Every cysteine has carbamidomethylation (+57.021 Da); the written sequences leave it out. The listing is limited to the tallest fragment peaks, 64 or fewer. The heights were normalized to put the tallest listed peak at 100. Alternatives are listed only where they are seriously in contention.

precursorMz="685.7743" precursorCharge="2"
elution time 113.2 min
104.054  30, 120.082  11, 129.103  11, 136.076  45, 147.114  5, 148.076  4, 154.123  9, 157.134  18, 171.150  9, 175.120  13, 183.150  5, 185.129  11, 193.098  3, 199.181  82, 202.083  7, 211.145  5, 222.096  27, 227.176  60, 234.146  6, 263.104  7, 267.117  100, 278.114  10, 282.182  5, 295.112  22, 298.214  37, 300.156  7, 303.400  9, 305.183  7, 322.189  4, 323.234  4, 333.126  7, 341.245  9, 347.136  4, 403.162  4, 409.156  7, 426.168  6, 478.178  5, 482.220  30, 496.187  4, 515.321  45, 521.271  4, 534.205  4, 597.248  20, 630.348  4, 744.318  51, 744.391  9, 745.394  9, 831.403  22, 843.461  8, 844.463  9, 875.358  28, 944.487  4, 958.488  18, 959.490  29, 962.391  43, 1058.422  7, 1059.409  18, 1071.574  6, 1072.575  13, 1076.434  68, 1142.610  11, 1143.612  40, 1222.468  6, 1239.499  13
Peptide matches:
1) MYNSMFDCFR | 99%
Mods: only the fixed ones | Chemical formula: C59H83N15O17S3 | Mass error: +6.3 ppm | Matched intensity: 48% | Precursor neutral mass: 1369.534 Da
Fragment annotation: 104.054: immonium M, 120.082: immonium F, 136.076: immonium Y, 175.120: y1, 202.083: int(NS), 267.117: a2, 278.114: int(YN), 295.112: b2, 322.189: y2, 333.126: int(NSM), 409.156: b3, 478.178: b4-H2O, 482.220: y3, 496.187: b4, 597.248: y4, 744.318: y5, 875.358: y6, 962.391: y7, 1058.422: y8-H2O, 1059.409: y8-NH3, 1076.434: y8, 1222.468: y9-NH3, 1239.499: y9
Probable co-eluting peptide: FDYIFYTGSTR/2 at m/z 685.33, with 263.104: b2, 426.168: b3, 521.271: y5, 831.403: y7, 944.487: y8

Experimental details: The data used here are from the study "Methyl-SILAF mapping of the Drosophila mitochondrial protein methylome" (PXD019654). Sampled organism(s): Drosophila melanogaster. Peptides were produced with trypsin as the protease. Ions fragmented via HCD.